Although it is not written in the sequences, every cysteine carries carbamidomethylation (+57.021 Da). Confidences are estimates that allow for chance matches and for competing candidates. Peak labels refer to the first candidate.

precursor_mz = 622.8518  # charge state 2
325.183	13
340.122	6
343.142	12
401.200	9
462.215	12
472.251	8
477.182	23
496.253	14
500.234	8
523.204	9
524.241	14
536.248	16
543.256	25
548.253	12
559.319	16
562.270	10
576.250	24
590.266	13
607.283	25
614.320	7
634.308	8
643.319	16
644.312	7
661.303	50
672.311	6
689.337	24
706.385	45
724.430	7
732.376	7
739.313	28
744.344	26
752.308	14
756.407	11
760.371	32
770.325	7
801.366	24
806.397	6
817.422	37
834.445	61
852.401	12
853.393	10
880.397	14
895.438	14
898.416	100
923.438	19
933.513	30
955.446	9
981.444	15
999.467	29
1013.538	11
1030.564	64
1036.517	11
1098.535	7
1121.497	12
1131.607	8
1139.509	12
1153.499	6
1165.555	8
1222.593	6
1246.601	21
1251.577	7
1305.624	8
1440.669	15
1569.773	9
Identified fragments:
y5 559.319
y6 +F 706.385
y7 +Q 834.445
y8 +V 933.513
y9 +P 1030.564
y10 +T 1131.607
y7-NH3 817.422
y9-NH3 1013.538
PVQ internal 325.183
PVQF internal 472.251
PVQFGN internal 643.319
Match: LTPVQFGNLQK, 99%
Elemental formula: C57H93N15O16 | Error: -2.7 ppm | Bonds covered: 6 of 10 | Precursor neutral mass: 1243.689 Da | Order not fixed by the main ion series: G7-K11

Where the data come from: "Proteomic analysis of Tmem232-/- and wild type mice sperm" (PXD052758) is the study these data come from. Organism of origin: Mus musculus. Sample details: material: sperm from caudal epididymis; time: 8 weeks old; multiplexed genotypes: Tmem232 knockout and wild type. Proteolysis was carried out with trypsin. Instrument used: timsTOF Pro. Processing: isotope clusters collapsed and converted to charge 1; other peaks left as measured.